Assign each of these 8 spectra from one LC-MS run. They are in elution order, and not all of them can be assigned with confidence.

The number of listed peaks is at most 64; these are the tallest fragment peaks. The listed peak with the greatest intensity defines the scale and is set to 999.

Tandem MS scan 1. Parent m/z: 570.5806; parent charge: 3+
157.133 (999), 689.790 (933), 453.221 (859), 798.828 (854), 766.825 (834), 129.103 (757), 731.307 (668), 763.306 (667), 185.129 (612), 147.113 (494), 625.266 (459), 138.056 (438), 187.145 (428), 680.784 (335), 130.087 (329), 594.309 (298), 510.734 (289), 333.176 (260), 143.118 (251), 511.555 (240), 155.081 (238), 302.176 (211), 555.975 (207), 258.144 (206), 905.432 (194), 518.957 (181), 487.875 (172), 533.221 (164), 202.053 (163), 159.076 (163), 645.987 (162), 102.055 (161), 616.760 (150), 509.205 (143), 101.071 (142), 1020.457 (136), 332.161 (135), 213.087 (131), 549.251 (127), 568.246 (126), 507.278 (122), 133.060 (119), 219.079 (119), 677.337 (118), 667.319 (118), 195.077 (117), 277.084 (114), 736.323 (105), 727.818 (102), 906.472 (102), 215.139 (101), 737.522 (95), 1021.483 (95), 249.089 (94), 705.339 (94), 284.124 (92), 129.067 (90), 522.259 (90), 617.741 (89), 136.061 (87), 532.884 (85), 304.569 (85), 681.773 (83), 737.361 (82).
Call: IAM(ox)ENDDGRTEEE(cam)K, doubtful, 35%; or IAM(ox)ENDDGRTE(cam)EEK, doubtful, 20%; or IAM(ox)ENDDGRTEE(cam)EK, doubtful, 20%
The fragments leave the site open.
Ions assigned, assuming the first: a2 157.133; y11(2+) 689.790; y7(2+) 453.221; y13(2+) 798.828; y13-CH4SO(2+) 766.825; y1-H2O 129.103; y12-CH4SO(2+) 731.307; y12(2+) 763.306; b2 185.129; y1 147.113; y10(2+) 625.266; y11-H2O(2+) 680.784; y1-NH3 130.087; y8(2+) 510.734; y2 333.176; y7 905.432; y13(3+) isotope 533.221; Imm-E 102.055; y10-NH3(2+) 616.760; y12(3+) 509.205; y8 1020.457; b3 332.161; precursor-CH4SO(3+) 549.251; y9(2+) 568.246; AM(ox) internal 219.079; M(ox)E internal 277.084; M(ox)E-CO internal 249.089; y13(3+) 532.884

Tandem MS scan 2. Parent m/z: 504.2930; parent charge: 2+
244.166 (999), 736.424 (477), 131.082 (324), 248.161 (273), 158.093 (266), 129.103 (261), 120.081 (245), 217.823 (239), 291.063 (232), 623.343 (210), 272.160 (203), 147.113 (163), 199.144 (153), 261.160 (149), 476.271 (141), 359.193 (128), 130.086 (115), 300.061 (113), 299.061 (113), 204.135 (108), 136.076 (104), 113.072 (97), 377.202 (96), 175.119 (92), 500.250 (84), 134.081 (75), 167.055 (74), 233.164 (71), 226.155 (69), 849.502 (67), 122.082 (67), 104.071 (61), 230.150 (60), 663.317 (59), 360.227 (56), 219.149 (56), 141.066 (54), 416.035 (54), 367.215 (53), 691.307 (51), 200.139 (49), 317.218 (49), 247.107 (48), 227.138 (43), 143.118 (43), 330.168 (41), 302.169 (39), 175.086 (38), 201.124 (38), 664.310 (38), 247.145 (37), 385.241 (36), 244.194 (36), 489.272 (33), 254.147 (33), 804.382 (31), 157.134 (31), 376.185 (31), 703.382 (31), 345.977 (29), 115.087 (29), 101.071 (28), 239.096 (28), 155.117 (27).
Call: (cam)-TIIFVETK, fairly confident, 85%
Ions assigned: a2 244.166; y6 736.424; a1 131.082; y2 248.161; y1-H2O 129.103; Imm-F 120.081; y5 623.343; b2 272.160; y1 147.113; IF internal 261.160; y4 476.271; y3-H2O 359.193; y1-NH3 130.086; y3 377.202; IF-CO internal 233.164; y7 849.502; y2-H2O 230.150; IFV internal 360.227; FV-CO internal 219.149; VET internal 330.168; FV internal 247.145; b3 385.241; IFVE internal 489.272; b2-H2O 254.147; FVE internal 376.185

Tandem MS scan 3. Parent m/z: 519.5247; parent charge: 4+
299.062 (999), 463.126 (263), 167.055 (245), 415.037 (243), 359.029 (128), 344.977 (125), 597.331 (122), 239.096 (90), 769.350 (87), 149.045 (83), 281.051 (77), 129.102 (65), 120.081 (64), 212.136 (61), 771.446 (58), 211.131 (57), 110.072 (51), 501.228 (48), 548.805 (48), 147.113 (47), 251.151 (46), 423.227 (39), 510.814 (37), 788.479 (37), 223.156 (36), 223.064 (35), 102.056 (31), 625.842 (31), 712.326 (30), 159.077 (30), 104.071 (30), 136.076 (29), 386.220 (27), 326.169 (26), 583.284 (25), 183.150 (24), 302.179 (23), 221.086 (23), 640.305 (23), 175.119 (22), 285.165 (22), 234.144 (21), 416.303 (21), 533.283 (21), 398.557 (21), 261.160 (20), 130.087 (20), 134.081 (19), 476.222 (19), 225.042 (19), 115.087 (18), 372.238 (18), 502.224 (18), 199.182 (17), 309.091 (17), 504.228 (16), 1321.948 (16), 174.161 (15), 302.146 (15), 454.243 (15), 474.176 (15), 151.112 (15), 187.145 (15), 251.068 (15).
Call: (cam)-RAPEEELPPLDPEEIRK, doubtful, 20%; or RAPEEE(cam)LPPLDPEEIRK, doubtful, 10%; or RAPEE(cam)ELPPLDPEEIRK, doubtful, 10%
The fragments leave the site open.
Ions assigned, assuming the first: y10(2+) 597.331; b6 769.350; y1-H2O 129.102; y6 771.446; y9(2+) 548.805; y1 147.113; Imm-E 102.056; y6(2+) 386.220; b5 640.305; b2 285.165; y3 416.303; y10(3+) 398.557; y1-NH3 130.087; b2-H2O(2+) 134.081

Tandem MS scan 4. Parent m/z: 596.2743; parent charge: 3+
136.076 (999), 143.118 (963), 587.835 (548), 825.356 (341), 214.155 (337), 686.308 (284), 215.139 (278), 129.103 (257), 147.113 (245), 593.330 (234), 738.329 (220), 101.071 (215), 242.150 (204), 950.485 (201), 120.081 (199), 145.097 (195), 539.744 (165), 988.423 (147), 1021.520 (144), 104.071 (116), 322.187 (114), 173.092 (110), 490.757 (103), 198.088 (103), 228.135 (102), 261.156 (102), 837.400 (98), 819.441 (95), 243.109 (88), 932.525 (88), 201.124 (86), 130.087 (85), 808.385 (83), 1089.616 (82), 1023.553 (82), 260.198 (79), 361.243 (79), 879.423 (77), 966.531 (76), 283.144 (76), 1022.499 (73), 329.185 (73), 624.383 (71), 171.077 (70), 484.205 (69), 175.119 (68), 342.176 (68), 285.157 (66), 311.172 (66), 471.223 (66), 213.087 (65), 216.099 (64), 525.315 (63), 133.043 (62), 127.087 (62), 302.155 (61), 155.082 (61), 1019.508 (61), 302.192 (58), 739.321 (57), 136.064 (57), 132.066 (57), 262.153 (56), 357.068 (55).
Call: (cam)-ASLNGADIYSGC(cam)C(cam)TLK, leaning, 70%
Ions assigned: Imm-Y 136.076; y7 825.356; b7 686.308; y1-H2O 129.103; y1 147.113; y6 738.329; a1 101.071; y8 988.423; b2-H2O 198.088; NGA internal 243.109; y1-NH3 130.087; y2 260.198; y3 361.243; b3 329.185; LNG internal 285.157; b3-H2O 311.172; b2 216.099; Imm-C(cam) 133.043

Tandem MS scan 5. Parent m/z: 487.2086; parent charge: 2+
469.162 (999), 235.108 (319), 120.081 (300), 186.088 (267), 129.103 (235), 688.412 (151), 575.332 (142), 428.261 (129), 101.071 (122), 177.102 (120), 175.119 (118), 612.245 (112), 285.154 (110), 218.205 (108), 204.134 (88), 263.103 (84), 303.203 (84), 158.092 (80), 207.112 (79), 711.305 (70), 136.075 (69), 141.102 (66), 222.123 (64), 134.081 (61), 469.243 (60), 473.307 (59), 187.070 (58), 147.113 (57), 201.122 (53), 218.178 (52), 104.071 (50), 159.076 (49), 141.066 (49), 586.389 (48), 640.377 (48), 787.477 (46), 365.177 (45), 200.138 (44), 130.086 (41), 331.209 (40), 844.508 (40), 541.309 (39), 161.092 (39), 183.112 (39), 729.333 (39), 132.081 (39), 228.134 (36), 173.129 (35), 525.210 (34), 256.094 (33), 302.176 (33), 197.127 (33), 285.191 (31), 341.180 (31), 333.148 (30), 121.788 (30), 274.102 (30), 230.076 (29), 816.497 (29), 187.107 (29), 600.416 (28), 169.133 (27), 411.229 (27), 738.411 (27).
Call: DFVSC(cam)W(diox)K, leaning, 75%
Ions assigned: a2 235.108; Imm-F 120.081; y1-H2O 129.103; y4 612.245; b2 263.103; y5 711.305; y1 147.113; y2 365.177; y1-NH3 130.086; y3 525.210

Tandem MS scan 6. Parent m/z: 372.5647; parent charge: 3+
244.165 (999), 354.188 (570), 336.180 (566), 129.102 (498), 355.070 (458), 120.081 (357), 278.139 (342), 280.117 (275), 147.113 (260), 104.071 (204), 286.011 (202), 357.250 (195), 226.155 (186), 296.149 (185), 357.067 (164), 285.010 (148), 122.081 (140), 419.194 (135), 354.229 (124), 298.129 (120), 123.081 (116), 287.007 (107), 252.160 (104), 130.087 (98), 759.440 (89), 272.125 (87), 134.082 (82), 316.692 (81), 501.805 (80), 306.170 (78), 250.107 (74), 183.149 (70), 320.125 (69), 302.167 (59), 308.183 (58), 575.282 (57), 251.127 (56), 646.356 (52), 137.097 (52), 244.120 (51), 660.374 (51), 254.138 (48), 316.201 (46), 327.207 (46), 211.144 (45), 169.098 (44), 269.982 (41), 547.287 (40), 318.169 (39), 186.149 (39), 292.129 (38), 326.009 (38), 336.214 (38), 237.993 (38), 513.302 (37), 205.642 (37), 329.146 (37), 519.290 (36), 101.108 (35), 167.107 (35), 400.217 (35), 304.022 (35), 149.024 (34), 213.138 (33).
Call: IKVD(cam)FVIPK, tentative, 50%; or (cam)-IKVDFVIPK, doubtful, 15%; or IK(cam)VDFVIPK, doubtful, 5%
The fragments leave the site open.
Ions assigned, assuming the first: y2 244.165; y1-H2O 129.102; Imm-F 120.081; y1 147.113; y3 357.250; y2-H2O 226.155; VD(cam)F internal 419.194; y1-NH3 130.087; b6 759.440; y8(2+) 501.805; b5 660.374; KVD(cam)F internal 547.287; b4 513.302; Imm-K 101.108; KVD(cam) internal 400.217

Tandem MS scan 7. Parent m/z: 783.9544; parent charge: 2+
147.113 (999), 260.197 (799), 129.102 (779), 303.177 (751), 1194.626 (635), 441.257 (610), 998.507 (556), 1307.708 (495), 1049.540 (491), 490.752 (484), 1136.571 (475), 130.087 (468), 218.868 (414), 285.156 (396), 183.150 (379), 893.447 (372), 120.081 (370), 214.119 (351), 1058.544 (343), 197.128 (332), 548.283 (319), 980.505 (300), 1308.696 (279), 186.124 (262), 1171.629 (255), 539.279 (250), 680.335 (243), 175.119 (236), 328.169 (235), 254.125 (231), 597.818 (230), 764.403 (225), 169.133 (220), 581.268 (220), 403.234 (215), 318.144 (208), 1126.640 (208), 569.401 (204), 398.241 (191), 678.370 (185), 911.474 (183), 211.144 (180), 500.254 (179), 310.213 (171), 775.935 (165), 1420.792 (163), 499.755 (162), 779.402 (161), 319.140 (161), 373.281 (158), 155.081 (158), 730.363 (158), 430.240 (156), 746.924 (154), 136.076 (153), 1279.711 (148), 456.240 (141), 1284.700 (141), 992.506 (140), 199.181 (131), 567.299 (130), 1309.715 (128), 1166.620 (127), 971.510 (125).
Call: no peptide assigned

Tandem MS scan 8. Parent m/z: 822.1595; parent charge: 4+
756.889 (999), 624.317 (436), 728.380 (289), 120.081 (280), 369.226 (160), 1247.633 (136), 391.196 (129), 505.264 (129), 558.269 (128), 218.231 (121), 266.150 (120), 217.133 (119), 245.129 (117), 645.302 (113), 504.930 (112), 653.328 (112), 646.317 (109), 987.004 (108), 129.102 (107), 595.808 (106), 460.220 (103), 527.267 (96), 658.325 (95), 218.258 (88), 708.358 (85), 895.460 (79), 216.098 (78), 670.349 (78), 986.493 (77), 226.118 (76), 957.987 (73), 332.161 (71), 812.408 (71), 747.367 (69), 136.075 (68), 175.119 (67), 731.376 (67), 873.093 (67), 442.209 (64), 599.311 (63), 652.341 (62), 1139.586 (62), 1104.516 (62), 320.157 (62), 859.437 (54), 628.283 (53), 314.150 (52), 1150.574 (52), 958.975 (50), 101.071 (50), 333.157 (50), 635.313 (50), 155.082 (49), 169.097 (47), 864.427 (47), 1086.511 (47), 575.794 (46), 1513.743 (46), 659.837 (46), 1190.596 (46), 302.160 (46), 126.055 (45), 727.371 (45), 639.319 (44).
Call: VGGTNLGAPGAFGQSPFSQPPAPPH(cam)QNTFPPR, tentative, 40%
Ions assigned: y13(2+) 756.889; y10(2+) 624.317; Imm-F 120.081; y3 369.226; y10 1247.633; y13(3+) isotope 505.264; PGAFGQ internal 558.269; PPA internal 266.150; PF-CO internal 217.133; PF internal 245.129; y13(3+) 504.930; b8-NH3 653.328; a2 129.102; QSPF internal 460.220; y8(2+) 527.267; y12(2+) 708.358; b11 895.460; TN internal 216.098; b8 670.349; y17(2+) 986.493; QP internal 226.118; SPF internal 332.161; y14-NH3(2+) 812.408; y1 175.119; y6 731.376; b7 599.311; b8-H2O 652.341; y7 859.437; SPF-H2O internal 314.150; y9 1150.574; Imm-Q 101.071; FGQ internal 333.157; PG internal 155.082; AP internal 169.097; y15(2+) 864.427; y9(2+) 575.794; y11(2+) 659.837

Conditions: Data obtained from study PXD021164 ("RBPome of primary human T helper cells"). Sampled organism(s): Homo sapiens. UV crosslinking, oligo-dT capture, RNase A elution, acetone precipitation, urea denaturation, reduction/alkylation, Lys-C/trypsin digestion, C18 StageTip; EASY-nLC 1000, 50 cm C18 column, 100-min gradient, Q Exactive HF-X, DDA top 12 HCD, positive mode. The sample: material: CD4+ T helper cells (TH0 culture); treatment: UV crosslinking; extract: oligo-dT RNA interactome capture eluate, RNase treated. Protein cleavage by trypsin. Precursor fragmentation: HCD.